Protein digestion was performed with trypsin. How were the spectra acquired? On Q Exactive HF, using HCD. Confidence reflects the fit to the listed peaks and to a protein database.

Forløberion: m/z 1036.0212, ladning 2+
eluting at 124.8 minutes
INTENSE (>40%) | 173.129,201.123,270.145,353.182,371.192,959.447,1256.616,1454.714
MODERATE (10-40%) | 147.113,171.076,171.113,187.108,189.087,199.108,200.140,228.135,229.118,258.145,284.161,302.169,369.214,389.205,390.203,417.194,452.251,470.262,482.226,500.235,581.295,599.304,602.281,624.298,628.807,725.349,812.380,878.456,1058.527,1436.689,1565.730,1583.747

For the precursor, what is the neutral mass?
The neutral mass is 2070.028 Da, from (m/z − 1.00728) × 2.

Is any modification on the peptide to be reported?
No, nothing to report.

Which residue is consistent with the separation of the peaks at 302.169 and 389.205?
Gap of 87.036 observed, consistent with residue mass 87.032 for serine (S).

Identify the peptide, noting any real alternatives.
TVTSVEPTPTVFSTSFQDK (near certain)

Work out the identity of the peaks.
  147.113 y1
  171.076 internal-TS-H2O
  171.113 internal-PT-CO
  173.129 a2
  187.108 internal-SV
  189.087 internal-TS
  199.108 internal-PT
  201.123 b2
  229.118 internal-VE
  284.161 b3-H2O
  302.169 b3
  371.192 b4-H2O
  389.205 b4
  390.203 y3
  470.262 b5-H2O
  599.304 b6-H2O
  624.298 y5
  628.807 y11++
  725.349 y6
  812.380 y7
  959.447 y8
  1058.527 y9
  1256.616 y11
  1436.689 y13-H2O
  1454.714 y13
  1565.730 y14-H2O
  1583.747 y14

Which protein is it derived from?
PNPLA domain-containing protein (ipla-6, Q8MXR3, Caenorhabditis elegans), residues 428 to 446.